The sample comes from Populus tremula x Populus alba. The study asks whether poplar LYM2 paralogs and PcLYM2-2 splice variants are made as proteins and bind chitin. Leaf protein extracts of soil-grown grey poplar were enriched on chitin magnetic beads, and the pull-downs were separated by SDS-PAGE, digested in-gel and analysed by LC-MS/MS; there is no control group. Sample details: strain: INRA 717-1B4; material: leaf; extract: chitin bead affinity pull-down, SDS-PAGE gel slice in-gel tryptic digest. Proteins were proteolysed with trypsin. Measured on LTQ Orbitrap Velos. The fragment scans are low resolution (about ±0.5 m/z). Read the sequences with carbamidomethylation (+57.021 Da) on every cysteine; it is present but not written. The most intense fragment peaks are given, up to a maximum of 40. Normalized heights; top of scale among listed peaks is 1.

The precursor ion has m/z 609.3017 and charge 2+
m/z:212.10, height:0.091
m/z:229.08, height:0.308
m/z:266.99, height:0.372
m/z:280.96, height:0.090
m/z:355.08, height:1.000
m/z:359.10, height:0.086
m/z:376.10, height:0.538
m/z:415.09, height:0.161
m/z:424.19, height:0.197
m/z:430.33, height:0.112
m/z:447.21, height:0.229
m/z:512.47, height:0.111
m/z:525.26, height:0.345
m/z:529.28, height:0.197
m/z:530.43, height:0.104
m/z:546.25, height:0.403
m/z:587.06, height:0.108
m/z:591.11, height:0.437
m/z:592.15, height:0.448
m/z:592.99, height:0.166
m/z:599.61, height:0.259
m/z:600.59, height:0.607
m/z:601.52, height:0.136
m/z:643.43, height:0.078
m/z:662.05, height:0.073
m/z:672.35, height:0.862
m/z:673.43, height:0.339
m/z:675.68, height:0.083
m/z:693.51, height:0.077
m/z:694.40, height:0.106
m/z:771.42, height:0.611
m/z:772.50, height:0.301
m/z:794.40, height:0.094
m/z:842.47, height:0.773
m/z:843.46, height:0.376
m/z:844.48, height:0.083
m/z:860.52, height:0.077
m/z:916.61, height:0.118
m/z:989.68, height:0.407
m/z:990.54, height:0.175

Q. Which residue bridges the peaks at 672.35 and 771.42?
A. Subtraction gives 99.07, which matches the residue mass of valine (V) (99.07).

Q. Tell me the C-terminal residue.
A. That is lysine (K).

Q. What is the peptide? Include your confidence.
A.
#1 NNFAVFTNYK: firm, 99%

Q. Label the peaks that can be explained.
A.
- b2-NH3, 212.10
- b2, 229.08
- b3-NH3, 359.10
- b3, 376.10
- y3, 424.19
- b4, 447.21
- y4, 525.26
- b5-NH3, 529.28
- b5, 546.25
- prec-H2O++, 600.59
- y5, 672.35
- y5 M+1, 673.43
- b6, 693.51
- y6, 771.42
- y6 M+1, 772.50
- b7, 794.40
- y7, 842.47
- y7 M+1, 843.46
- y8, 989.68
- y8 M+1, 990.54

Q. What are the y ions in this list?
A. y3, y4, y5, y6, y7 and y8.